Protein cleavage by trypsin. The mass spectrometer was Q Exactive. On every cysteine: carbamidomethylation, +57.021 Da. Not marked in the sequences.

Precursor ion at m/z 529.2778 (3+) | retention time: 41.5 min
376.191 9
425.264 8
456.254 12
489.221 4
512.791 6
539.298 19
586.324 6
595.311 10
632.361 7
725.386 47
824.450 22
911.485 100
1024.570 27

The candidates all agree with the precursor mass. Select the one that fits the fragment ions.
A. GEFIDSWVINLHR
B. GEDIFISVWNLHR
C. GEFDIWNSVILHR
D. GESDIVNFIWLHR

GEDIFISVWNLHR, option B.

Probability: 0.99
Assigned peaks: {"internal DIF": 376.191, "y3": 425.264, "y7++": 456.254, "y8++": 512.791, "y4": 539.298, "y9++": 586.324, "y5": 725.386, "y6": 824.450, "y7": 911.485, "y8": 1024.570}